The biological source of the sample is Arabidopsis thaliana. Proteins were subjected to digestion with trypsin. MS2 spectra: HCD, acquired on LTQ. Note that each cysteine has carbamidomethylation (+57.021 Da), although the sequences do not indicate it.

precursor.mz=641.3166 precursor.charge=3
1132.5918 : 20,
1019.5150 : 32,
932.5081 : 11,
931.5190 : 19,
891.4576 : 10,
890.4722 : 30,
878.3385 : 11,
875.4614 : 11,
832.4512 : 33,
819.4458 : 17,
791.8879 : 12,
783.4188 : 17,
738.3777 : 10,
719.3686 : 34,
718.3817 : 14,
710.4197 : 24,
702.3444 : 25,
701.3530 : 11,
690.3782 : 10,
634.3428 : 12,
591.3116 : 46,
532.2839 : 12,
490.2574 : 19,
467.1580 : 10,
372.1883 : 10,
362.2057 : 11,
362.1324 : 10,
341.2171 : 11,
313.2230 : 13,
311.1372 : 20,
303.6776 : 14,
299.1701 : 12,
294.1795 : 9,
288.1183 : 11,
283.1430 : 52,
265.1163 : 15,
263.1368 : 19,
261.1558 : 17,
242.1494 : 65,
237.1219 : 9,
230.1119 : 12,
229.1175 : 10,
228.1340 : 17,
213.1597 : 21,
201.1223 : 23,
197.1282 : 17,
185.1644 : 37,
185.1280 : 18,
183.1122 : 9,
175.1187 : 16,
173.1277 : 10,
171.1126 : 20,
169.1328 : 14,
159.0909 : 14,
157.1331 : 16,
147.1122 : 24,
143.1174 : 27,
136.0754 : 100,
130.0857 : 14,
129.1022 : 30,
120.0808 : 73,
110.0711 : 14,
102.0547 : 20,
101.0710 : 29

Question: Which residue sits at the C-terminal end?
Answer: Lysine, K.

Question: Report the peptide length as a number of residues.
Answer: Its length is 16 residues.

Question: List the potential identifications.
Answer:
#1 FYMGDTYIVLQTTQNK (99%)

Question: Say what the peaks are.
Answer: 136.0754: Y immonium; 120.0808: F immonium; 283.1430: a2; 591.3116: y5; 719.3686: y6; 832.4512: y7; 129.1022: y1-H2O; 101.0710: Q immonium; 702.3444: y6-NH3; 147.1122: y1; 311.1372: b2; 490.2574: y4; 931.5190: y8; 261.1558: y2; 130.0857: y1-NH3; 701.3530: y6-H2O; 341.2171: internal VLQ; 878.3385: b7; 372.1883: y3-NH3; 467.1580: internal YMGD; 237.1219: y4-NH3++

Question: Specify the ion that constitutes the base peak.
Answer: The m/z 136.0754 peak is Y immonium, meaning the immonium ion of tyrosine.